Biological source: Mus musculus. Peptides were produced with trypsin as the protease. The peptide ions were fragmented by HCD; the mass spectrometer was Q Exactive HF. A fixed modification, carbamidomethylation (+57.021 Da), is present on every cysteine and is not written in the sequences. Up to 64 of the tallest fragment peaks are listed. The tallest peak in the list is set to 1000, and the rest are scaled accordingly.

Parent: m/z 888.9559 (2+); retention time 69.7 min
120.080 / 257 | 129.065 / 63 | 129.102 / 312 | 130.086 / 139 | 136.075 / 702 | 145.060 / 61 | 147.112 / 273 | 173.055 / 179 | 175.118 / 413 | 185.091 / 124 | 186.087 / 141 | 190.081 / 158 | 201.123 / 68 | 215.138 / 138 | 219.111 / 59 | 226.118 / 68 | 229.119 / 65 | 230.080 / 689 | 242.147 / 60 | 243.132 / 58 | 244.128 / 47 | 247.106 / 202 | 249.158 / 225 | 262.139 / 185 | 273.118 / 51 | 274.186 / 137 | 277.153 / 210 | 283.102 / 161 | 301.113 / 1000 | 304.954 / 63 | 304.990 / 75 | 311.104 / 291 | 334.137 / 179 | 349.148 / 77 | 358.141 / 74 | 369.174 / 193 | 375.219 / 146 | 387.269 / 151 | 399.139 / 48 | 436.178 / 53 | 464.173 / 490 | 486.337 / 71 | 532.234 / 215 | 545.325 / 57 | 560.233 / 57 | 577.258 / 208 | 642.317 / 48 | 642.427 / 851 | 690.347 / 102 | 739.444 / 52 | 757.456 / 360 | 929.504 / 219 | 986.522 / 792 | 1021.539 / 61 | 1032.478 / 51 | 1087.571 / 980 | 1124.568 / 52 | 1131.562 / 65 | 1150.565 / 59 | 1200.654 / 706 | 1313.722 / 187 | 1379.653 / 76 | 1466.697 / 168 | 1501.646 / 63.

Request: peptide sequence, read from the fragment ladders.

With m/z 888.9559 and charge 2+, the precursor has a neutral mass of 1775.897 Da.

y series, read from the C-terminus, starting from water plus a proton (19.018):
y1 175.118: +156.100 = R
y2 274.186: +99.068 = V
y3 387.269: +113.083 = L/I
y4 486.337: +99.068 = V
y? 642.427: +156.090 = tentatively R, or G + V, order unknown
y? 757.456: +115.029 = tentatively D
y? 929.504: +172.048 = tentatively D + G, order unknown
y? 986.522: +57.018 = G
y? 1087.571: +101.049 = T
y? 1200.654: +113.083 = L/I
What is left from the last y ion to MH+: 576.25 = residues not identified by this step

From the N-terminus, the b series, with one proton (1.007) as its origin:
b2 173.055: +172.048 = tentatively D + G, order unknown
b3 301.113: +128.058 = Q
b4 464.173: +163.060 = Y
b5 577.258: +113.085 = L/I
b6 690.347: +113.089 = L/I

What the steps support is {172.048}QYLLTG{172.048}{115.029}{156.090}VLVR; they leave the rest open. L is written for L/I.

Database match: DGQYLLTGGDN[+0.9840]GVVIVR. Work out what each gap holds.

172.048 Da is DG, whose residues add up to 172.048.
172.048 Da is GD, whose residues add up to 172.048.
115.029 Da is N[+0.9840], whose residues add up to 115.027.
156.090 Da is GV, whose residues add up to 156.090.
The peptide's calculated mass is 1775.905 Da.

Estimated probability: 0.99
Ion assignments: imm. Y 136.075, a2 145.060, b2 173.055, y1 175.118, int(GQ) 186.087, int(LT) 215.138, int(YL-CO) 249.158, a3 273.118, y2 274.186, int(YL) 277.153, b3-H2O 283.102, b3 301.113, int(GQY) 349.148, y3 387.269, a4 436.178, b4 464.173, y4 486.337, b5-NH3 560.233, b5 577.258, y6 642.427, b6 690.347, y7 757.456, y9 929.504, y10 986.522, y11 1087.571, y12 1200.654